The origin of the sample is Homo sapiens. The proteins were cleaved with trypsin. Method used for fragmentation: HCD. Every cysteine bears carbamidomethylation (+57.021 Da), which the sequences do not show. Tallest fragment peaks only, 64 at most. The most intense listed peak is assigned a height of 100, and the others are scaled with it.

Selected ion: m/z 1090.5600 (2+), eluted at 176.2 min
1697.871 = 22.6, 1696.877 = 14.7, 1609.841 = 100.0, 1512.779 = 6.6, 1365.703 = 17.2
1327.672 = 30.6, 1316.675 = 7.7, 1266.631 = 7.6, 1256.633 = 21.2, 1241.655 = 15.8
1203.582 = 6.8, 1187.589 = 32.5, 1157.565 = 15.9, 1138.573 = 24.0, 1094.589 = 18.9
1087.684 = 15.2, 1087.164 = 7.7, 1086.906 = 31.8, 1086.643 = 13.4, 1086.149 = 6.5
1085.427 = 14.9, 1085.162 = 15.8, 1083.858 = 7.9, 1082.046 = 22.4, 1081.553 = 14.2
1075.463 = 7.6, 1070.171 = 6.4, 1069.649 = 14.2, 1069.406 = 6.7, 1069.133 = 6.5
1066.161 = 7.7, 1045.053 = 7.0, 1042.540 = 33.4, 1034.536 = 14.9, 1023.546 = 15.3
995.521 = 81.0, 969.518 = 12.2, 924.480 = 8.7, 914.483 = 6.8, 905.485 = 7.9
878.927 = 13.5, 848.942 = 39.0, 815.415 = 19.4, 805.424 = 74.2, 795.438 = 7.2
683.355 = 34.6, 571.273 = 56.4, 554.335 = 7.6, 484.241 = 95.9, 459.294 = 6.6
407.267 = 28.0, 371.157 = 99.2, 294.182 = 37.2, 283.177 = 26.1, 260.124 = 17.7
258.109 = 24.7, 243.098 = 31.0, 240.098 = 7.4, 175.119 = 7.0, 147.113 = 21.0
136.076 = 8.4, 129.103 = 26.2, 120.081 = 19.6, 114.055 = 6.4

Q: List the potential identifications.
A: [Acetyl]-AEQLSPGKAVDQVCTFLFK
Conf.: 0.99

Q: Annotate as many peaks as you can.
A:
b1: 114.06
F immonium: 120.08
y1-18: 129.10
y1: 147.11
EQ-18 internal: 240.10
b2: 243.10
EQ internal: 258.11
PGK internal: 283.18
y2: 294.18
b3: 371.16
y3: 407.27
b4: 484.24
y4: 554.34
b5: 571.27
b13^2: 683.36
y14^2: 805.42
y6: 815.42
y15^2: 848.94
y16^2: 905.49
y7: 914.48
b9: 924.48
y17^2: 969.52
b10: 1023.55
y8: 1042.54
parent-18^2: 1081.55
parent-17^2: 1082.05
b11: 1138.57
y9: 1157.57
y10: 1256.63
b12: 1266.63
y11: 1327.67
b13: 1365.70
y13: 1512.78
y14: 1609.84
y15: 1696.88
y15 M+1: 1697.87

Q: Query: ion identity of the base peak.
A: m/z 1609.841 is labelled y14, which refers to the last 14 residues (PGKAVDQVCTFLFK), charge 1+.

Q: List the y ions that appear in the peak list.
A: y1, y2, y3, y4, y6, y7, y8, y9, y10, y11, y13, y14, y15, y16 and y17.

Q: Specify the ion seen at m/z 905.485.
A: The peak at m/z 905.485 is y16^2: the last 16 residues (LSPGKAVDQVCTFLFK), charge 2+.